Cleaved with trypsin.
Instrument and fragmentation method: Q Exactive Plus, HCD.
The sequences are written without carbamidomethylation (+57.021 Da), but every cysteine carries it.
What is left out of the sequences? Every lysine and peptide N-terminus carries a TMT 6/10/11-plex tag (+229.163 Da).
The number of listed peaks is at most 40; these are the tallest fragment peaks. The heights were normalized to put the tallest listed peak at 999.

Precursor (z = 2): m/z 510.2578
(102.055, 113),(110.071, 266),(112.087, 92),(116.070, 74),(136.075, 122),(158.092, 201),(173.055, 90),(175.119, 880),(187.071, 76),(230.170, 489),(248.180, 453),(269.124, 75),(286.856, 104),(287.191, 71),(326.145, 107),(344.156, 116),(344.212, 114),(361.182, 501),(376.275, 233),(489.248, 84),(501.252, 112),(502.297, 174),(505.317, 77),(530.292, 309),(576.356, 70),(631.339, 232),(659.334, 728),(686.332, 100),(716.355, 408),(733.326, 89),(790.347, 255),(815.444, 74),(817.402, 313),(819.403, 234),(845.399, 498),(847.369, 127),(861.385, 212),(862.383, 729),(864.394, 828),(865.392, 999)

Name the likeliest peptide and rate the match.
GGWEGER (prob. 99%)

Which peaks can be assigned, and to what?
175.119 y1, 361.182 y3, 733.326 y6, 287.191 b1, 344.212 b2, 530.292 b3, 659.334 b4, 716.355 b5, 845.399 b6, 158.092 y1-NH3, 344.156 y3-NH3, 502.297 a3, 631.339 a4, 817.402 a6, 501.252 precursor-H2O^2, 102.055 imm E, 112.087 imm R-NH3, 230.170 tag ion

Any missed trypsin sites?
Missed cleavages: none.